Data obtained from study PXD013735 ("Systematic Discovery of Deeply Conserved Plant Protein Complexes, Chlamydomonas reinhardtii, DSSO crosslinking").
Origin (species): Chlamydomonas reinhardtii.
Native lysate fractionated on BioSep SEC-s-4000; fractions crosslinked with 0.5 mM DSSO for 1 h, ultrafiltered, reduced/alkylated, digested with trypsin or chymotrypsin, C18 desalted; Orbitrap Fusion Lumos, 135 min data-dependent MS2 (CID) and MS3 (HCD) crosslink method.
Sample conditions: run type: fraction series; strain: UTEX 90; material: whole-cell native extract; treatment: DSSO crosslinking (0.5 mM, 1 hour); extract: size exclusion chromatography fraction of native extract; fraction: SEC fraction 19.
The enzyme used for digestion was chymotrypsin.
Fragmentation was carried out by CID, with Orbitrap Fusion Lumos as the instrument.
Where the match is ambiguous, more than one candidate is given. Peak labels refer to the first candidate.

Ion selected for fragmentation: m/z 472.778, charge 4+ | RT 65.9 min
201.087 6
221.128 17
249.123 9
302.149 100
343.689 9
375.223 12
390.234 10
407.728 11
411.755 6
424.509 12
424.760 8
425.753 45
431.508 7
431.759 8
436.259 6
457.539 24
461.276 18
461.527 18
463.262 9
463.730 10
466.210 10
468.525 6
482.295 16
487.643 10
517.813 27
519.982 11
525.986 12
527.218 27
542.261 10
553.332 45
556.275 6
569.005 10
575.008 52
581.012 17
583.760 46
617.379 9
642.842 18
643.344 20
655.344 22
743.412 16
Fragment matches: 575.008 -> b16 3+, 553.332 -> b11 2+, 425.753 -> b8 2+, 517.813 -> b10 2+, 655.344 -> y5, 482.295 -> b9 2+, 525.986 -> b15 3+, 487.643 -> b14 3+, 390.234 -> b7 2+, 617.379 -> b12 2+, 463.262 -> y8 2+, 468.525 -> prec-NH3 4+, 556.275 -> y4
Ranked matches:
- RGRLAPQAIAAKVKDFF 0.99
Modifications: none
Share of listed intensity explained: 37%
Source protein: Glutamine-dependent NAD(+) synthetase (NS, C4PG67)
Protein positions: 720-736
Neutral mass: 1887.083 Da